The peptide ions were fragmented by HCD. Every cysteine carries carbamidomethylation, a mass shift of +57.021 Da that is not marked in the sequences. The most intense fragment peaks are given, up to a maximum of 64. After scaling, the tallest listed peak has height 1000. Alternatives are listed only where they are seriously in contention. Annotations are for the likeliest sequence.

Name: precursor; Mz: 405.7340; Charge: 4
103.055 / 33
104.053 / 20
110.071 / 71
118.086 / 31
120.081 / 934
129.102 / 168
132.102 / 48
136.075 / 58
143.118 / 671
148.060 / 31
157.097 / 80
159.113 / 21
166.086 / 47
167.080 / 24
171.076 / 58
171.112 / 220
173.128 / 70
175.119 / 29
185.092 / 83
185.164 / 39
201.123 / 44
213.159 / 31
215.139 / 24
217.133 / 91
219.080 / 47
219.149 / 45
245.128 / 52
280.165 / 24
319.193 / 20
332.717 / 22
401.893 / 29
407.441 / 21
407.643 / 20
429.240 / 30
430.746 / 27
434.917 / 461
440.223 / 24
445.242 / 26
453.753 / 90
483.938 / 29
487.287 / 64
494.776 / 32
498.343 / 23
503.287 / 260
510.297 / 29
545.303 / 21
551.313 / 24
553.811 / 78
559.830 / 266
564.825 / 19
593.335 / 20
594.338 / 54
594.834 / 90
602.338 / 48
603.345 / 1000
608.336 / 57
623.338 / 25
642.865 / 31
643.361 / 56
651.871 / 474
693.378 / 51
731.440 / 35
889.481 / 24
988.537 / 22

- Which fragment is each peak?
  118.09: y1 | 440.22: y4 | 693.38: y6 | 453.75: y8++ | 503.29: y9++ | 559.83: y10++ | 603.35: y11++ | 651.87: y12++ | 434.92: y12+++ | 483.94: y13+++ | 171.11: b2 | 157.10: y2-H2O | 889.48: y8-NH3 | 445.24: y8-NH3++ | 988.54: y9-NH3 | 494.78: y9-NH3++ | 551.31: y10-NH3++ | 594.34: y11-H2O++ | 594.83: y11-NH3++ | 642.87: y12-H2O++ | 643.36: y12-NH3++ | 143.12: a2 | 167.08: internal PS-H2O | 173.13: internal SI-CO | 185.09: internal PS | 185.16: internal IV-CO | 201.12: internal SI | 213.16: internal IV | 217.13: internal FP-CO | 245.13: internal FP | 110.07: imm. H | 120.08: imm. F

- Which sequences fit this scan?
  AVFPSIVGRPRHQGV - secure, 99%

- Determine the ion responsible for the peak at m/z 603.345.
  The peak at m/z 603.345 belongs to y11++, i.e. the last 11 residues (SIVGRPRHQGV), charge 2+.

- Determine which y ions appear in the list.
  y1, y4, y6, y8, y9, y10, y11, y12 and y13.

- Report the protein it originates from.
  Actin, cytoplasmic 2 (ACTG1, P63261), residues 29 to 43; the same sequence is also encoded elsewhere (other genes: 5).

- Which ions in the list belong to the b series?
  b2.